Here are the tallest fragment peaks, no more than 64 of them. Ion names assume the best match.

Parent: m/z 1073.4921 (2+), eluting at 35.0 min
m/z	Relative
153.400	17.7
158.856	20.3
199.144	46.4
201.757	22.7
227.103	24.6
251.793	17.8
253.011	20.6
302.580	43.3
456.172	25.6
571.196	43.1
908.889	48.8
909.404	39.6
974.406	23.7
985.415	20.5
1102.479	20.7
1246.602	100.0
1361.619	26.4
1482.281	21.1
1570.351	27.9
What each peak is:
y12: 1246.602
y13 +D: 1361.619
y17^2: 908.889
y18^2 +M: 974.406
b2 +VV: 199.144
int(PE): 227.103
int(PENDD): 571.196
Proposed sequence: VVMPENDDPSAYSESGHIAK
Estimated probability: 0.60
Precursor neutral mass: 2144.970 Da

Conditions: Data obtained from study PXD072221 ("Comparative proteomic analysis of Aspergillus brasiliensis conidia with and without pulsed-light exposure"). Organism(s): Aspergillus brasiliensis CBS 101740. Sample conditions: strain: CBS 101740; material: conidia; treatment: untreated control; dose: 0 J/cm2. Peptides were produced with trypsin as the protease. MS instrument: Q Exactive HF.